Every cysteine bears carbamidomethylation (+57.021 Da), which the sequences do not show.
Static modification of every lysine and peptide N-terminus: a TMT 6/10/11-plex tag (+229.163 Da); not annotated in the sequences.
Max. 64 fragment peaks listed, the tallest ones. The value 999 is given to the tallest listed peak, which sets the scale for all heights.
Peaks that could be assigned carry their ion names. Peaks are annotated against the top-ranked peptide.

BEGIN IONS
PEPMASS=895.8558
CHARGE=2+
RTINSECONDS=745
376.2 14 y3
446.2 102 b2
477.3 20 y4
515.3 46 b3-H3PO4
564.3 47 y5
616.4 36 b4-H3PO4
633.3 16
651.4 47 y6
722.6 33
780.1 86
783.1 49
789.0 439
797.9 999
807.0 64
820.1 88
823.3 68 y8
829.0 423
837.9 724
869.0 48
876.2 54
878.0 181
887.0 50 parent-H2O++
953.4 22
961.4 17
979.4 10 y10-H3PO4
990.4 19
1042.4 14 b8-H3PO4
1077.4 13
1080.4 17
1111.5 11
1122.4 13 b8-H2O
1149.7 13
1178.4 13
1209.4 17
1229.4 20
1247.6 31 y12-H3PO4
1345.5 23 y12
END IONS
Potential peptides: {"TDS[Phospho]TSS[Phospho]TASSTSNR": "55%", "TDS[Phospho]TS[Phospho]STASSTSNR": "30%"}
These differ only in where the modification sits.
Protein: Phosphoinositide 3-kinase adapter protein 1 (PIK3AP1, Q6ZUJ8); Protein positions: 716-729

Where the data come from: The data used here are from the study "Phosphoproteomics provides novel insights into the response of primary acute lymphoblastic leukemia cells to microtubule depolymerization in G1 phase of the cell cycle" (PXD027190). Organism: Homo sapiens. The sample: strain: ALL-5 primary acute lymphoblastic leukemia cells; material: cells (G1 phase, elutriated); health: acute lymphoblastic leukemia; medium: Iscove's Modified Dulbecco's Medium with supplements; extract: phosphopeptide enriched (TiO2 and Fe-NTA). Enzyme used for proteolysis: trypsin. For these measurements the instrument was Orbitrap Fusion Lumos. Low-resolution MS/MS; allow 0.5 m/z on fragment masses.